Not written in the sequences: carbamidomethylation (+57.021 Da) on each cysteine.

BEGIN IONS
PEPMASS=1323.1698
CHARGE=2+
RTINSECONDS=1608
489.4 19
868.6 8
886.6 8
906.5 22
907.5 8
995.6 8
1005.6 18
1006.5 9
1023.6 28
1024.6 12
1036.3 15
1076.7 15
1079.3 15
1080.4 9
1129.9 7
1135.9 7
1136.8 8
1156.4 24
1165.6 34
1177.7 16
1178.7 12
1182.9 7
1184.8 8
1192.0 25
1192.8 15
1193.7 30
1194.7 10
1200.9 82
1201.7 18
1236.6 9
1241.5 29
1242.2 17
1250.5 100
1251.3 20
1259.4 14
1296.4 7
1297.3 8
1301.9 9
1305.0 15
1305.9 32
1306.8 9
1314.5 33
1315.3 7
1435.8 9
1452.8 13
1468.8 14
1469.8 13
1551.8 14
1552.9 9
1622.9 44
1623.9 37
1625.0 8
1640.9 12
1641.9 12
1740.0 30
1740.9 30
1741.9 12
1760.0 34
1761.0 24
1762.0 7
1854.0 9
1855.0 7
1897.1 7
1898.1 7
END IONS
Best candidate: LFNSISSHHGLQFTAVNTSDTAAVK - 0.99
Theoretical neutral mass: 2644.3245 Da
Mass error: +0.2 ppm
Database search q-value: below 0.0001
Measured neutral mass: 2644.325 Da
Order not fixed by the main ion series: L1-I5, G10-L11, Q12-F13, T18-D20
Peak annotations:
  1250.5 b24(2+)
  1200.9 b23(2+)
  1622.9 y16
  1623.9 y16 iso1
  1760.0 y17
  1314.5 precursor-H2O(2+)
  1740.9 b16 iso1
  1740.0 b16
  1193.7 b11
  1023.6 b9
  1761.0 y17 iso1
  906.5 y9
  489.4 y5
  1005.6 y10 or b9-H2O
  1177.7 y12
  1076.7 y11
  1079.3 b20(2+)
  1036.3 y20(2+)
  1468.8 b13
  1551.8 b14-H2O
  1452.8 y14
  1469.8 b13 iso1
  1641.9 b15 iso1
  1640.9 b15
  1024.6 b9 iso1
  1178.7 y12 iso1
  1194.7 b11 iso1
  1552.9 b14-H2O iso1
  1435.8 y14-NH3
  1854.0 b17
  907.5 y9 iso1
  995.6 a9
  886.6 b8
  868.6 b8-H2O
  1897.1 y18
  1129.9 b21(2+)
  1855.0 b17 iso1
  1898.1 y18 iso1

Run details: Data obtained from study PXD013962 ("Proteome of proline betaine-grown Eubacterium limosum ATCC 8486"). Sampled organism(s): Eubacterium limosum. The sample: strain: ATCC 8486; material: cells; medium: defined medium with 50 mM proline betaine; treatment: growth substrate proline betaine. Enzyme: trypsin. Instrument | Orbitrap Fusion. Expect fragment mass errors of up to 0.5 m/z.